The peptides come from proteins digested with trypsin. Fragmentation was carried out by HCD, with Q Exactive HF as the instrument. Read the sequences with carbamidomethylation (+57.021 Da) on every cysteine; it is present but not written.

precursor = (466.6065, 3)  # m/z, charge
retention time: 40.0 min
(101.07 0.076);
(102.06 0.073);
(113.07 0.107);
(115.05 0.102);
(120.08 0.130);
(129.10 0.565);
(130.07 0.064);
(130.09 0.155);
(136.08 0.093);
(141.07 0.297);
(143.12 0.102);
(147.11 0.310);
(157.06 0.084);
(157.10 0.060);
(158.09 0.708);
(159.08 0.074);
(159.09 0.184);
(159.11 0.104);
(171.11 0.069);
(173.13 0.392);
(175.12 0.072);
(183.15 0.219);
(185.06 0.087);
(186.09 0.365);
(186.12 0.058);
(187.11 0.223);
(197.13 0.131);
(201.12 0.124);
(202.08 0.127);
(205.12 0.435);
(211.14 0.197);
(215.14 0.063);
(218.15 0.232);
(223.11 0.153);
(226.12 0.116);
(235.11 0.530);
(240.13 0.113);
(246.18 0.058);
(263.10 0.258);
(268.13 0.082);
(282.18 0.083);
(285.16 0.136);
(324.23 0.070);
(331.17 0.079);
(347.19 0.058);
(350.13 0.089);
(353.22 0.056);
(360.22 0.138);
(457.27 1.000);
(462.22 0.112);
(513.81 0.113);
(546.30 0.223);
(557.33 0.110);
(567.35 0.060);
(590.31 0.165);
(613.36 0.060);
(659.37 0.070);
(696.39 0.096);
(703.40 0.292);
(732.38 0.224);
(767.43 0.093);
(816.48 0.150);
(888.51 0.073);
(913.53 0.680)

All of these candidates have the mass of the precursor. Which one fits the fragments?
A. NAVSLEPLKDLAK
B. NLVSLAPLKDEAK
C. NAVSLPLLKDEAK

Candidate C: NAVSLPLLKDEAK. Compare the matched b and y ions: 8 for A, 6 for B and 13 for C.

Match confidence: 99%
Peak assignments:
  102.06 immonium E
  129.10 y1-H2O
  130.09 y1-NH3
  143.12 int AV-CO
  147.11 y1
  158.09 a2
  159.11 int VS-CO
  171.11 int AV
  183.15 int LP-CO
  186.09 b2
  187.11 int VS
  201.12 y2-NH3
  211.14 int LP
  218.15 y2
  268.13 b3-NH3
  285.16 b3
  324.23 int LPL
  347.19 y3
  457.27 y8++
  462.22 y4
  513.81 y9++
  557.33 y10++
  567.35 int PLLKD
  590.31 y5
  696.39 int PLLKDE
  703.40 y6
  816.48 y7
  913.53 y8